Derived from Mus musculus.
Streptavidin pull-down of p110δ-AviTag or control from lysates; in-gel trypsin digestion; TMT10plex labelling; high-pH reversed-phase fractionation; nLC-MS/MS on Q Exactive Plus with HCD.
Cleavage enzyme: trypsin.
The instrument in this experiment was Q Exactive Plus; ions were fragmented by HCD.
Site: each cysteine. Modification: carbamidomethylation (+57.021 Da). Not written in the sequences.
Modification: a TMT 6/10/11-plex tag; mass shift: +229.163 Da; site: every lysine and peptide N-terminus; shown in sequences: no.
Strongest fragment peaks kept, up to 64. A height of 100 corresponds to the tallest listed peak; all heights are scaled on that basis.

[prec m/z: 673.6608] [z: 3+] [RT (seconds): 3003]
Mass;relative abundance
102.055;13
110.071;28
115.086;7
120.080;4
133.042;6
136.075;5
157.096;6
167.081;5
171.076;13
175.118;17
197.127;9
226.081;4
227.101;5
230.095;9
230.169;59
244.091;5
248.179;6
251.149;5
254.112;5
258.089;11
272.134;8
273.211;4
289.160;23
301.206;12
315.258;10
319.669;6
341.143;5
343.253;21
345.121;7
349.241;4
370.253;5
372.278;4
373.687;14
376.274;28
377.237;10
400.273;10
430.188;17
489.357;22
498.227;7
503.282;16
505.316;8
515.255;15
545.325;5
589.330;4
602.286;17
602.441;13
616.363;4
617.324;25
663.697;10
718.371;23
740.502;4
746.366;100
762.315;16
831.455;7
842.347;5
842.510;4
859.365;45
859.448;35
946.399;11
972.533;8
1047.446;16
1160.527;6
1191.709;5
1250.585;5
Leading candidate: ICNEILTSPCSPENR
Chance of being right: 0.99
Alternative assignments: none in contention
Elemental formula: C80[13C]4H140N23[15N]O29S2; Error: -7.8 ppm; Explained intensity: 68%; Backbone bonds with an ion: 13 of 14; Protein match: Non-SMC condensin I complex, subunit G (Ncapg, E9PWG6); Organism: Mus musculus; Precursor neutral mass: 2017.961 Da; Residues the ladder does not order: P12-E13
Ions assigned:
102.055	imm E
133.042	imm C(cam)
175.118	y1+
226.081	int. NE-H2O
227.101	int. PE
230.095	int. PC-CO
230.169	intact tag
244.091	int. NE
258.089	int. PC
272.134	y2-NH3+
289.160	y2+
315.258	a1+
341.143	int. PEN
343.253	b1+
345.121	int. SPC
430.188	y7++
498.227	y4-NH3+
503.282	b2+
515.255	y4+
589.330	a3+
602.286	y5+
617.324	b3+
718.371	a4+
746.366	b4+
762.315	y6+
831.455	a5+
842.347	y7-NH3+
859.365	y7+
859.448	b5+
946.399	y8+
972.533	b6+
1047.446	y9+
1160.527	y10+